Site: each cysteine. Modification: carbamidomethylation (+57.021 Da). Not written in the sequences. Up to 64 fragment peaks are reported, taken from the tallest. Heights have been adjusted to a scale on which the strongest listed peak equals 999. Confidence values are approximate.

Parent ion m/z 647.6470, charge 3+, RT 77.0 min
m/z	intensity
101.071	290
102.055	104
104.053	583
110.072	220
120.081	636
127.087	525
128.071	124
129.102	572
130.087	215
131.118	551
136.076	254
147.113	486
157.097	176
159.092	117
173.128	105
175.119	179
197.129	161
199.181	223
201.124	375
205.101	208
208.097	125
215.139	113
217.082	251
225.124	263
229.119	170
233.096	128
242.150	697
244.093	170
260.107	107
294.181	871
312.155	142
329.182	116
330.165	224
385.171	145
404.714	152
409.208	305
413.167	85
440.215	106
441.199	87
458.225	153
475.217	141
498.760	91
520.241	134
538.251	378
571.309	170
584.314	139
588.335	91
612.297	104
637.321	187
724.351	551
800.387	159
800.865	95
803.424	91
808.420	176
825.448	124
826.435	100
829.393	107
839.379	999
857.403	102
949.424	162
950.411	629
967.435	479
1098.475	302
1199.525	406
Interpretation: LQSELK(+43.01)TMQDSVEDFK (high)
Calculated mass: 1939.9197 Da
Error: -0.3 ppm
Intensity explained: 73%
Protein: Keratin, type II cytoskeletal 4 (KRT4, P19013)
Protein's organism: Homo sapiens
Stretches of unproven order: L1-Q2
Interpreted peaks:
m/z 839.379: y7
m/z 294.181: y2
m/z 242.150: b2
m/z 120.081: immonium F
m/z 950.411: y8-NH3
m/z 104.053: immonium M
m/z 129.102: y1-H2O
m/z 724.351: y6
m/z 147.113: y1
m/z 967.435: y8
m/z 1199.525: y10
m/z 538.251: y4
m/z 201.124: int(VE-CO)
m/z 409.208: y3
m/z 1098.475: y9
m/z 101.071: immonium Q
m/z 225.124: b2-NH3
m/z 217.082: int(SE)
m/z 330.165: int(SEL)
m/z 130.087: y1-NH3
m/z 205.101: int(TM-CO)
m/z 637.321: y5
m/z 229.119: int(VE)
m/z 244.093: int(QD)
m/z 571.309: b5
m/z 949.424: y8-H2O
m/z 458.225: b4
m/z 312.155: b3-NH3
m/z 475.217: y8-H2O++
m/z 520.241: y4-H2O
m/z 233.096: int(TM)
m/z 825.448: b7-H2O
m/z 329.182: b3
m/z 260.107: int(MQ)
m/z 440.215: b4-H2O
m/z 102.055: immonium E
m/z 826.435: b7-NH3
m/z 441.199: b4-NH3

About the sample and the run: The analysed material came from Homo sapiens. The sample: material: saliva; clinical group: healthy; fraction: 4. The protease used was trypsin. The spectra were recorded with HCD fragmentation.